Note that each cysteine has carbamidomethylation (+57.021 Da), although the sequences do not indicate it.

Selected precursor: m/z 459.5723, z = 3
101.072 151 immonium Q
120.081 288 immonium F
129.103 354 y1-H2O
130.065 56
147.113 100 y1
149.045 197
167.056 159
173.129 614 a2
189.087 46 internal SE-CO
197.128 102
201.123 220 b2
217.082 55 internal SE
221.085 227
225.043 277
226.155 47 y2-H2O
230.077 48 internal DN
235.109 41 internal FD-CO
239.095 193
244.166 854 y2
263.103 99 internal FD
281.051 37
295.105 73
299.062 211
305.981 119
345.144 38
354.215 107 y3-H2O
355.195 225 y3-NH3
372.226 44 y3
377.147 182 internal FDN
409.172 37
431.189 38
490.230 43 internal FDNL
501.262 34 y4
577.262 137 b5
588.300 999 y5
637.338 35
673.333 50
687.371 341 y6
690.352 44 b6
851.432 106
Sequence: TVFDNLVSEQPK
Match confidence: 99%
Alternatives: none
Modified residues: none; Elemental formula: C61H97N15O21; Mass error: -2.4 ppm; Bonds covered: 8 of 11; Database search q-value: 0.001; Species: Clostridioides difficile; Neutral mass: 1375.695 Da; Order not shown by the fragments: T1-V2, F3-N5

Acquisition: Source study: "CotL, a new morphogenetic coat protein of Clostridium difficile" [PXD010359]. The sample analysed here came from Clostridioides difficile 630. Experimental condition: strain: 630; material: spores; extract: total spore proteins, urea 8 M. The proteins underwent trypsin digestion. The instrument in this experiment was Q Exactive HF; ions were fragmented by HCD.